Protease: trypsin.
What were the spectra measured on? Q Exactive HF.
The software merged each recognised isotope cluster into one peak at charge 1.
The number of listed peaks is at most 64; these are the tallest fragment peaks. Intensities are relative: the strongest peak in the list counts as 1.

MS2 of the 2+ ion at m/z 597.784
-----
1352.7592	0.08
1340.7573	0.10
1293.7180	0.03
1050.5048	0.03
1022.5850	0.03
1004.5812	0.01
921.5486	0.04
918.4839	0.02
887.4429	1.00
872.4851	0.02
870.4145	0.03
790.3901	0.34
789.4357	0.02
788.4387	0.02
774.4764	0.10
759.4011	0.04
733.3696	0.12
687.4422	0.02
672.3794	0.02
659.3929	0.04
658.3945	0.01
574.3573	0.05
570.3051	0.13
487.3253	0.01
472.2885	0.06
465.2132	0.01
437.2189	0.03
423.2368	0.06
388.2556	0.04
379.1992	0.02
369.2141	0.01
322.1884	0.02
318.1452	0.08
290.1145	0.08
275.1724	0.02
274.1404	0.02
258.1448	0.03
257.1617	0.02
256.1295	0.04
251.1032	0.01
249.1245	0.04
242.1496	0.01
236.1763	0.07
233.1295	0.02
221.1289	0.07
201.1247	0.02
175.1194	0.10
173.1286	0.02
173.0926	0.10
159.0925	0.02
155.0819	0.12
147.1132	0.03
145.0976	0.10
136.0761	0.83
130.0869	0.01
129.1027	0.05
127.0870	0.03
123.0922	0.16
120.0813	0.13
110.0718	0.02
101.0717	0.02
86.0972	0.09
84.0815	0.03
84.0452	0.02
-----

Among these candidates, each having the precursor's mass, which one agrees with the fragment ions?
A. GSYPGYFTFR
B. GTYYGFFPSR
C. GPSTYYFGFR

Choose A, GSYPGYFTFR. Matched ions (b and y): 8 for A, 2 for B and 3 for C.

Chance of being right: 0.99
Peak labels: imm F at 120.08; PG-CO internal at 127.09; imm Y at 136.08; PG internal at 155.08; y1 at 175.12; FT-CO internal at 221.13; FT internal at 249.12; SY internal at 251.10; b3-H2O at 290.11; YPG internal at 318.15; y2 at 322.19; y3 at 423.24; PGYF internal at 465.21; y4 at 570.31; y5 at 733.37; y6 at 790.39; y7-NH3 at 870.41; y7 at 887.44; y8 at 1050.50